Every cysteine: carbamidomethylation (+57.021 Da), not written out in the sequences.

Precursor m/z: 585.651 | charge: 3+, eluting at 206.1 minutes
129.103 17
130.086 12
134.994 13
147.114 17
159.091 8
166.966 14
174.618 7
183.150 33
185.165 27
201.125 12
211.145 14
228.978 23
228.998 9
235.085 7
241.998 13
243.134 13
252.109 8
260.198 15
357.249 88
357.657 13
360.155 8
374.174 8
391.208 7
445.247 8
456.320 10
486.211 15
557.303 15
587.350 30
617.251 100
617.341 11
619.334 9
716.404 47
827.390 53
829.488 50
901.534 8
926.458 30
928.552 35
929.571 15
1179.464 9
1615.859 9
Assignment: NHSFMPIVLEMVPLK
Confidence: 0.99
Formula: C81H131N19O20S2 | Calculated monoisotopic mass: 1753.9259 Da | Intensity explained: 70% | Bond coverage: 11 of 14 | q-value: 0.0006 | Observed mass: 1753.931 Da | Termini: one end was not made by the enzyme
Annotation: {"129.10": "y1-H2O", "130.09": "y1-NH3", "147.11": "y1", "183.15": "internal PI-CO", "211.15": "internal PI", "235.09": "b2-NH3", "243.13": "internal LE", "252.11": "b2", "260.20": "y2", "357.25": "y3", "357.66": "b6^2+", "374.17": "internal LEM", "456.32": "y4", "486.21": "b4", "617.25": "b5", "716.40": "y6", "827.39": "b7", "829.49": "y7", "926.46": "b8", "928.55": "y8"}

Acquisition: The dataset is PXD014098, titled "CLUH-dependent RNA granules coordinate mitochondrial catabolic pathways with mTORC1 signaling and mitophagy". The sample was sourced from Mus musculus. Sample details: material: primary hepatocytes; genotype: liver-specific Cluh knockout. The protease here was trypsin. MS/MS on Q Exactive, fragmentation by HCD.